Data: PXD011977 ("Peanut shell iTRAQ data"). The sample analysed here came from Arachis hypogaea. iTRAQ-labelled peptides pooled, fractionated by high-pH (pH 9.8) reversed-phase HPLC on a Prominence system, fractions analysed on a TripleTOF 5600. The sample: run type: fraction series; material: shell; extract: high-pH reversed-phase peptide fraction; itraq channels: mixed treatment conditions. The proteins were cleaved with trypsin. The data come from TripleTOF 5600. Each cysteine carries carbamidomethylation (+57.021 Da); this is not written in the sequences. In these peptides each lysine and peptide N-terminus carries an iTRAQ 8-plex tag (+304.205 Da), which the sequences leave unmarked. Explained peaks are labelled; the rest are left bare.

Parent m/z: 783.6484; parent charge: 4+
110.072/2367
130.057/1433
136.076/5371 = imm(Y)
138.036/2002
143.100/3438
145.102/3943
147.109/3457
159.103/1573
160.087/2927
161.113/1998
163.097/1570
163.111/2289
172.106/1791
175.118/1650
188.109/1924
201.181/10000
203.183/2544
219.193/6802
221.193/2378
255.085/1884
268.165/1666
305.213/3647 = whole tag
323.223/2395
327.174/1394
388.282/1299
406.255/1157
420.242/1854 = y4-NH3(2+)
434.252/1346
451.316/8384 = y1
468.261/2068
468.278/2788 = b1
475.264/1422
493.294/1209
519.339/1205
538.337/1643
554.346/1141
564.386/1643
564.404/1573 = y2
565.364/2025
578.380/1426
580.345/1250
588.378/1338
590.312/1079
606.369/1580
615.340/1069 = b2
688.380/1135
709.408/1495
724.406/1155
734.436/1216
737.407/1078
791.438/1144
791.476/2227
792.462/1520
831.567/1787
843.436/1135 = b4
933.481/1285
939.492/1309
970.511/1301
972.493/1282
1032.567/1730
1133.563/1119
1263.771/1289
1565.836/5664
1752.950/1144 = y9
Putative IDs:
  YFNNEDYEADKYDEYLK, 90%
PTMs: only the fixed ones | Monoisotopic mass: 3130.5539 Da | Precursor error: +3.4 ppm | Explained intensity: 19% | Bond coverage: 6 of 16 | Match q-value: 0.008 | Order taken from the database: E5-E8, A9-Y15